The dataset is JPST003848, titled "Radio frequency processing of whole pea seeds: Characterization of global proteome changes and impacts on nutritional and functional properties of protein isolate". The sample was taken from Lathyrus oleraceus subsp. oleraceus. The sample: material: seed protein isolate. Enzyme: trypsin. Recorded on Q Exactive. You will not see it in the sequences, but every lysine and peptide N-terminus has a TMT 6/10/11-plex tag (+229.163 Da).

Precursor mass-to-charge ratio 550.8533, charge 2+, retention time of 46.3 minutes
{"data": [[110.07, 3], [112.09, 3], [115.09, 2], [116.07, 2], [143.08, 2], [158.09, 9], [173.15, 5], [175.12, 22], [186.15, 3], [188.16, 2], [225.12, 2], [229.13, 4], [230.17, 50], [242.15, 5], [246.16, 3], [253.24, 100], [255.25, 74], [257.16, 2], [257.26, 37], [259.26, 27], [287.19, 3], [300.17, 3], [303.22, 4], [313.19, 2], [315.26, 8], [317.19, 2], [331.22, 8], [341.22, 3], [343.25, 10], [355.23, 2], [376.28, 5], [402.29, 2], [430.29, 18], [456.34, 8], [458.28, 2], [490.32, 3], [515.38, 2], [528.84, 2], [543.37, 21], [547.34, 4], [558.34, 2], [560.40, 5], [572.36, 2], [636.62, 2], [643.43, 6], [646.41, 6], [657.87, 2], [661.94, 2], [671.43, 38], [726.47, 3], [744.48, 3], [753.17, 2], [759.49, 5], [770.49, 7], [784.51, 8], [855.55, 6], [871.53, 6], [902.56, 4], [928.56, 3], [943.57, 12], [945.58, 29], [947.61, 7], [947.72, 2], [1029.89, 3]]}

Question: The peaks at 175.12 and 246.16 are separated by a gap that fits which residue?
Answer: Peak-to-peak difference 71.04; matches alanine (A), residue mass 71.04.

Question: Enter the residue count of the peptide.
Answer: A total of 8 residues.

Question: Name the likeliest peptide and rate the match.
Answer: TVLQLAAR 99%

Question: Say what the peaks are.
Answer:
m/z 112.09: R-17 immonium
m/z 158.09: y1-17
m/z 175.12: y1
m/z 229.13: y2-17
m/z 230.17: tag ion
m/z 246.16: y2
m/z 300.17: y3-17
m/z 303.22: a1
m/z 313.19: int. QLA
m/z 317.19: y3
m/z 331.22: b1
m/z 341.22: int. VLQ
m/z 355.23: int. LQL
m/z 402.29: a2
m/z 430.29: b2
m/z 515.38: a3
m/z 543.37: b3
m/z 558.34: y5
m/z 643.43: a4
m/z 671.43: b4
m/z 770.49: y7
m/z 784.51: b5
m/z 855.55: b6